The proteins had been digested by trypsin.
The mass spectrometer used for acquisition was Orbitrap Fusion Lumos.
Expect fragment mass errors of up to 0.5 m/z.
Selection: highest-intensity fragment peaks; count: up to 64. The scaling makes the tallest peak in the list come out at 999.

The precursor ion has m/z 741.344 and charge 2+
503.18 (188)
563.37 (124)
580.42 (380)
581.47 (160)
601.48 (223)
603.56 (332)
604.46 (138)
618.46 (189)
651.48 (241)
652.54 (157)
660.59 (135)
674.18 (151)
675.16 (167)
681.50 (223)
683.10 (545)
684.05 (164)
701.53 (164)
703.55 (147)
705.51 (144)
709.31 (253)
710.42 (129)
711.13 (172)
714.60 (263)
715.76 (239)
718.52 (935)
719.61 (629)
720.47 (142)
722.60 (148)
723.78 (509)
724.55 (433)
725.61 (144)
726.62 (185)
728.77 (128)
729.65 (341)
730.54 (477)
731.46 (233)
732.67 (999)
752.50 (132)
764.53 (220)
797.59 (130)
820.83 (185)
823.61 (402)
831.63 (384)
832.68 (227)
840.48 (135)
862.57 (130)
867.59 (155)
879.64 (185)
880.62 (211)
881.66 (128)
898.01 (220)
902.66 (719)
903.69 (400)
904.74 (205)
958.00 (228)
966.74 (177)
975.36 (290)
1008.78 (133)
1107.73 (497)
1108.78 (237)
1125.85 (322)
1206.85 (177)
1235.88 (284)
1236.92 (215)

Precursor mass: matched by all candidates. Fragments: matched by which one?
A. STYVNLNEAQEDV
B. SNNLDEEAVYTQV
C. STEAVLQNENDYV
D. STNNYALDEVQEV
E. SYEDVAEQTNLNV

D

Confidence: 0.98
Explained peaks: 603.56 is y5 | 718.52 is y6 | 831.63 is y7 | 902.66 is y8 | 580.42 is b5 | 651.48 is b6 | 764.53 is b7 | 879.64 is b8 | 1107.73 is b10 | 1235.88 is b11 | 701.53 is y6-NH3 | 563.37 is b5-NH3 | 862.57 is b8-NH3 | 732.67 is p-H2O++ | 581.47 is b5 iso1 | 604.46 is y5 iso1 | 832.68 is y7 iso1 | 903.69 is y8 iso1 | 1108.78 is b10 iso1 | 1236.92 is b11 iso1